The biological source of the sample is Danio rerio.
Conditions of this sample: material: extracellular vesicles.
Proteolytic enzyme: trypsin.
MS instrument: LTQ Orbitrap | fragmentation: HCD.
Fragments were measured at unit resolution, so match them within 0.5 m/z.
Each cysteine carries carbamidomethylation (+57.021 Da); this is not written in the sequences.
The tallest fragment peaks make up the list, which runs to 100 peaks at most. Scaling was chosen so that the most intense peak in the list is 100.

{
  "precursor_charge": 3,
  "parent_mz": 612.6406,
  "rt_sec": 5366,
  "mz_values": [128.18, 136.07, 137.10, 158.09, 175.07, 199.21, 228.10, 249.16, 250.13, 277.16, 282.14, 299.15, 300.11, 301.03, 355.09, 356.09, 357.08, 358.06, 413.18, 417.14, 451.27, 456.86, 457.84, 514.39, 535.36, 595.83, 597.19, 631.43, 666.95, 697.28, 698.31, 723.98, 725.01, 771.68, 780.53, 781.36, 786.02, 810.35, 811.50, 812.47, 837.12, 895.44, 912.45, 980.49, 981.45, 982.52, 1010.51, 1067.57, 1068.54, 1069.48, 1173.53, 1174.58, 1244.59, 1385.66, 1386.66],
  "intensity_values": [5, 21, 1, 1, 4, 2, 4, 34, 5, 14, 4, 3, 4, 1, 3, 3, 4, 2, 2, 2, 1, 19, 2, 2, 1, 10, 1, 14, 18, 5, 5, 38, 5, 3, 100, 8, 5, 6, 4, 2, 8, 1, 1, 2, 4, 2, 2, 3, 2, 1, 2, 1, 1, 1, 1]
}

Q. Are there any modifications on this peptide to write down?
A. No, none.

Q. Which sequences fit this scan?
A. YILNAAYDTGFRFER [near certain]

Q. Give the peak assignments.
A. 175.07 y1 | 912.45 y7 | 456.86 y7^2 | 514.39 y8^2 | 595.83 y9^2 | 631.43 y10^2 | 666.95 y11^2 | 723.98 y12^2 | 780.53 y13^2 | 837.12 y14^2 | 277.16 b2 | 1385.66 b12 | 249.16 a2 | 136.07 immonium Y | 1386.66 b12 iso1

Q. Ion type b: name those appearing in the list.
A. b2 and b12.